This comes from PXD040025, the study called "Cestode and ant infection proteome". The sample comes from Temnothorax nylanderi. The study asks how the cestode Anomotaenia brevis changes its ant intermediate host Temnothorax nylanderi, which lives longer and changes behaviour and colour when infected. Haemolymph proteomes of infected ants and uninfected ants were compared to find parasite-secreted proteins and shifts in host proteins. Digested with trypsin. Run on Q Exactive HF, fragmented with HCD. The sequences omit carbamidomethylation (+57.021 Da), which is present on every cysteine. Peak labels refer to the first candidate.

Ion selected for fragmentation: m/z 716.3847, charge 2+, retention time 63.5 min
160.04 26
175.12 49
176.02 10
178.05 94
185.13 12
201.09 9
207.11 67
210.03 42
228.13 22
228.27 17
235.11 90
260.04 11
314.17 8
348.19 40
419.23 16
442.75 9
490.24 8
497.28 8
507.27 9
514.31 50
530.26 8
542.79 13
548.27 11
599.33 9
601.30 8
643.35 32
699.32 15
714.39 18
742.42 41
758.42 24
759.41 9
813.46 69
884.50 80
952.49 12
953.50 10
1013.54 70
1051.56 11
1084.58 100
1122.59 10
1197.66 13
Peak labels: 1084.58 [y10] | 235.11 [b2] | 884.50 [y8] | 1013.54 [y9] | 813.46 [y7] | 207.11 [a2] | 514.31 [y4] | 175.12 [y1] | 742.42 [y6] | 348.19 [b3] | 643.35 [y5] | 419.23 [b4] | 542.79 [y10²⁺] | 1197.66 [y11] | 185.13 [internal IA] | 548.27 [b5] | 599.33 [y11²⁺] | 201.09 [internal AE] | 507.27 [y9²⁺] | 442.75 [y8²⁺] | 314.17 [internal IAE] | 601.30 [b6-H2O] | 497.28 [y4-NH3] | 530.26 [b5-H2O]
Candidate: SFIAEAAVEPNKR
Confidence: 99%
Modifications: none
Theoretical neutral mass: 1430.7518 Da
Precursor error: +2.1 ppm
Intensity explained: 71%
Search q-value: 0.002